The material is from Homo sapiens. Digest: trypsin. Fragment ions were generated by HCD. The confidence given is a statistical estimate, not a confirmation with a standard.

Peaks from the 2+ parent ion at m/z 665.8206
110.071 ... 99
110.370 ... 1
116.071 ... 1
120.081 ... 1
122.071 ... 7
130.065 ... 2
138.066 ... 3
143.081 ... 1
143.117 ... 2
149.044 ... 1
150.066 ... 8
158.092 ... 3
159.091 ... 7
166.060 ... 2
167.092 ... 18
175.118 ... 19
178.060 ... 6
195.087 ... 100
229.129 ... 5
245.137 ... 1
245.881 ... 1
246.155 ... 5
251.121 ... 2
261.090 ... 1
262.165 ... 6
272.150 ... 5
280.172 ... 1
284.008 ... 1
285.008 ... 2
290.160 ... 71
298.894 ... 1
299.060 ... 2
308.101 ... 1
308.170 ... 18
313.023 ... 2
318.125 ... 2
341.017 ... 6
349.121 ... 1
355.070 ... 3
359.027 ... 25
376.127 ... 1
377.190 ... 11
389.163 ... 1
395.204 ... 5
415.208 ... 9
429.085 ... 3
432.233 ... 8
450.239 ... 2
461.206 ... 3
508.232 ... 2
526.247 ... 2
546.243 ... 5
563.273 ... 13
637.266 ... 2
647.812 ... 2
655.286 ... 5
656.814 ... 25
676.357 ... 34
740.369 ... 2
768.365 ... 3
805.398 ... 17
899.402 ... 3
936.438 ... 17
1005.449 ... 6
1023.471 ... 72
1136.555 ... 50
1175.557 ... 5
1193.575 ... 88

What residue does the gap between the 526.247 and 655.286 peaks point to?
The spacing comes out at 129.039. That corresponds to glutamate (E), residue mass 129.043.

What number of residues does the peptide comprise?
11 residues.

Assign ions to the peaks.
ion	m/z
b_2	195.087
imm(H)	110.071
y_10	1193.575
y_8	1023.471
b_3-H2O	290.160
y_9	1136.555
y_5	676.357
precursor-H2O++	656.814
y_1	175.118
b_3	308.170
a_2	167.092
y_6	805.398
y_7	936.438
y_4	563.273
b_4-H2O	377.190
y_3-NH3	415.208
y_3	432.233
imm(W)	159.091
y_2-NH3	229.129
b_4	395.204
b_6	655.286
y_2	246.155
y_10-H2O	1175.557
y_4-NH3	546.243
b_8	899.402
int LSME	461.206
b_7	768.365
y_1-NH3	158.092
a_7	740.369
b_5-H2O	508.232
int MW	318.125
b_5	526.247
int MWA	389.163
int ME	261.090
a_3	280.172

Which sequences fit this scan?
HGLSMEIMWAR
Confidence in the match: 99%

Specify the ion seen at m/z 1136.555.
The ion y_9 accounts for m/z 1136.555: the last 9 residues (LSMEIMWAR), charge 1+.

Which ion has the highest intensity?
You are looking at b_2 at m/z 195.087, which corresponds to the first 2 residues (HG), charge 1+.

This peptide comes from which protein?
Myeloma-overexpressed gene protein (MYEOV, Q96EZ4), residues 188 to 198.

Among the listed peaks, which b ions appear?
b2, b3, b4, b5, b6, b7 and b8.